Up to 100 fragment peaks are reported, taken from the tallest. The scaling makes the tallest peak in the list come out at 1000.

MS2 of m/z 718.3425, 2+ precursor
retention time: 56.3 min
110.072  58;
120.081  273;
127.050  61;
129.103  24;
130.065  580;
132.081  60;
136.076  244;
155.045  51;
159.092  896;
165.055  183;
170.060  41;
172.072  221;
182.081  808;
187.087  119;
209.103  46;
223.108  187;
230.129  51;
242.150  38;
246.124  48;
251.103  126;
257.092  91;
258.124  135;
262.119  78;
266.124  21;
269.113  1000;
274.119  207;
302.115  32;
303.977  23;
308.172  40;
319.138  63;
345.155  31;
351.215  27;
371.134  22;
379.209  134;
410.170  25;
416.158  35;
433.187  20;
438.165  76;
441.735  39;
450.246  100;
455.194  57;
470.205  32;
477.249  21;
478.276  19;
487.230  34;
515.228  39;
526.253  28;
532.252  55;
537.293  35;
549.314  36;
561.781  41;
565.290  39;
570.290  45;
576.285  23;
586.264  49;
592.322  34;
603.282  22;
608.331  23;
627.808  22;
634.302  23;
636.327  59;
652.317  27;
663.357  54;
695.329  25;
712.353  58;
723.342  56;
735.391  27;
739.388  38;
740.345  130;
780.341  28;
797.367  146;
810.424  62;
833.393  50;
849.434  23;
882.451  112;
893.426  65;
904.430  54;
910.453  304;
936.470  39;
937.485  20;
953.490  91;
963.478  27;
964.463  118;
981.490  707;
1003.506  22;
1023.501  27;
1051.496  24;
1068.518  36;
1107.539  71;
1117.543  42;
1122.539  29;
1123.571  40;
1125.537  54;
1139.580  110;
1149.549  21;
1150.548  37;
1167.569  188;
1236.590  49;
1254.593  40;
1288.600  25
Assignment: GNFNVAHGLAWSY
Match confidence: secure
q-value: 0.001; Precursor neutral mass: 1434.670 Da; Termini: one end was not made by the enzyme; Order not fixed by the main ion series: G1-N2
What each peak is:
182.081 y1
269.113 y2
455.194 y3
833.393 y7
904.430 y8
1003.506 y9
1117.543 y10
172.072 b2
319.138 b3
433.187 b4
532.252 b5
603.282 b6
740.345 b7
797.367 b8
910.453 b9
981.490 b10
1167.569 b11
1254.593 b12
627.808 b12 2+
251.103 y2-H2O
155.045 b2-NH3
302.115 b3-NH3
416.158 b4-NH3
515.228 b5-NH3
586.264 b6-NH3
780.341 b8-NH3
893.426 b9-NH3
963.478 b10-H2O
964.463 b10-NH3
1149.549 b11-H2O
1150.548 b11-NH3
1236.590 b12-H2O
712.353 a7
953.490 a10
1139.580 a11
209.103 internal AH
230.129 internal AW-CO
242.150 internal GLA
246.124 internal WS-CO
258.124 internal AW
262.119 internal NF
266.124 internal AHG
274.119 internal WS
308.172 internal VAH
345.155 internal AWS
379.209 internal AHGL
110.072 H immonium
120.081 F immonium
136.076 Y immonium
159.092 W immonium

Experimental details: The biological material was derived from Homo sapiens. The digest was prepared with trypsin. The instrument in this experiment was Q Exactive; ions were fragmented by HCD.